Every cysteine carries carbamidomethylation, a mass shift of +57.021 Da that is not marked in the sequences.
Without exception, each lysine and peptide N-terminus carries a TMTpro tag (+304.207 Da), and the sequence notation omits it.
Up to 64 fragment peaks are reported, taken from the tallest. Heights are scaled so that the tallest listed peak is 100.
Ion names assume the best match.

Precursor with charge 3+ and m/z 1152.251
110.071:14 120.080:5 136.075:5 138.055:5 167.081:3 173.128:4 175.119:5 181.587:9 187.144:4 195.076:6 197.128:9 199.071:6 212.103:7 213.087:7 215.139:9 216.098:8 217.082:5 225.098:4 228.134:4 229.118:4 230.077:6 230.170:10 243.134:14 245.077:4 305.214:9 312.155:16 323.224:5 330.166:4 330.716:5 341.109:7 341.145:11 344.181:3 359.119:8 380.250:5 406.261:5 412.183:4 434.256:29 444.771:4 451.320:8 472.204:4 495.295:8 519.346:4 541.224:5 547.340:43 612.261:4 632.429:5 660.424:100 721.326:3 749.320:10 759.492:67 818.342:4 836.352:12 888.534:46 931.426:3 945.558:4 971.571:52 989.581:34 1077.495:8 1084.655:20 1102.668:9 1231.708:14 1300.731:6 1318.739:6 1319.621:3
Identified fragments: b1 434.26 | b2 547.34 | b3 660.42 | b4 759.49 | b5 888.53 | b6 989.58 | b7 1102.67 | b8 1231.71 | b9 1318.74 | y2-H2O 243.13 | y4-H2O 472.20 | b6-H2O 971.57 | b7-H2O 1084.66 | b9-H2O 1300.73 | a1 406.26 | a2 519.35 | a3 632.43 | int TL-CO 187.14 | int TL-H2O 197.13 | int ES-H2O 199.07 | int PN 212.10 | int TL 215.14 | int NT 216.10 | int ES 217.08 | int HS 225.10 | int LN 228.13 | int VE 229.12 | int ND 230.08 | int DE 245.08 | int VET-H2O 312.16 | int VET 330.17 | int END-H2O 341.11 | int PNE 341.15 | int ETL 344.18 | int END 359.12 | int PNEA 412.18 | int PNEAE 541.22 | int PNEAEA 612.26 | imm. H 110.07 | tag ion 305.21
Peptide: ELLVETLESLNTPNEAEAHSIQLENDEI
Confidence: 90%
Molecular formula: C142[13C]7H241N35[15N]2O56
Monoisotopic mass: 3453.7323 Da
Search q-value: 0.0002
Protein match: Cell growth regulator with EF hand domain protein 1 (Cgref1, Q8R1U2)
Residues: 254-281
Protein's organism: Mus musculus
Neutral mass: 3453.731 Da
Stretches of unproven order: L10-I28

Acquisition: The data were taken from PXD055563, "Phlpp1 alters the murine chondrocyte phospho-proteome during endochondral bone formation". The sample derives from Mus musculus. Conditions of this sample: material: chondrocytes; extract: total protein (unenriched); fraction: 08. Proteins were proteolysed with trypsin. What were the spectra measured on? Orbitrap Fusion Lumos.